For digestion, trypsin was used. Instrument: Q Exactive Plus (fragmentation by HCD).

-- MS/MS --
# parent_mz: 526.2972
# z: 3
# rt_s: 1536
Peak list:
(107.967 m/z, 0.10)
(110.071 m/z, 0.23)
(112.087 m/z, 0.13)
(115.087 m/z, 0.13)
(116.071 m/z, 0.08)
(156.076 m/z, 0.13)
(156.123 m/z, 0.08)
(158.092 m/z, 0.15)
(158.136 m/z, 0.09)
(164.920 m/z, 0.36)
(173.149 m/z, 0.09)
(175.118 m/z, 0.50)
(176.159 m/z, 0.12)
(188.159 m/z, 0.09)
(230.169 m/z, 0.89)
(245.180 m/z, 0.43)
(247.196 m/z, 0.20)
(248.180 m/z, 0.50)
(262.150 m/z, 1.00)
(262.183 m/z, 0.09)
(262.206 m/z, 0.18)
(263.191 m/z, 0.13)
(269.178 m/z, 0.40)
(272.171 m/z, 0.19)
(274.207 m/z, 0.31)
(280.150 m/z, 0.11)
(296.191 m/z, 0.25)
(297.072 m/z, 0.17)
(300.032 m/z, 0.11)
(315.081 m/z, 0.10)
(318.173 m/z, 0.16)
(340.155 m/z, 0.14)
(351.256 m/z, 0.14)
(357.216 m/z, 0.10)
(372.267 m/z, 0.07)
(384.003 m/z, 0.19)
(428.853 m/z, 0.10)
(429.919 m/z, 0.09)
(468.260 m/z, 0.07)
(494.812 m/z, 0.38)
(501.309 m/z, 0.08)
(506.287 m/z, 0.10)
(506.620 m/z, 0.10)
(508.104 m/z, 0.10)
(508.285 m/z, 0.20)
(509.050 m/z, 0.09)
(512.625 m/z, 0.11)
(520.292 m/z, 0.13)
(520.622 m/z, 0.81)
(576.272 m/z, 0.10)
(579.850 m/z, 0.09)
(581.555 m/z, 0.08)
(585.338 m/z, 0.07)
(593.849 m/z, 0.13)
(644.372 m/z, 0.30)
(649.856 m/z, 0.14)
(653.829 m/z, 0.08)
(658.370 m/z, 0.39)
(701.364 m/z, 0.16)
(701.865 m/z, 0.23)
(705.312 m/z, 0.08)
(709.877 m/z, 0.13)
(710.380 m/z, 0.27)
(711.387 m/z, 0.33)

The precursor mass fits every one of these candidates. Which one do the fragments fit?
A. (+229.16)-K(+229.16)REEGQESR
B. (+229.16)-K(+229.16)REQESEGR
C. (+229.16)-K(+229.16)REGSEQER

(+229.16)-K(+229.16)REEGQESR (A). Matches (b and y ions) = 8 for A, 3 for B and 3 for C.

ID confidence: firm, 99%
Assigned peaks:
ion	m/z
Imm-R-17	112.087
y1-17	158.092
y1	175.118
tag ion	230.169
y2	262.150
b2^2	372.267
b4^2	501.309
p-18^3	520.292
p-17^3	520.622
y5	576.272
b6-17^2	585.338
b6^2	593.849
b7-17^2	649.856
b7^2	658.370
y6	705.312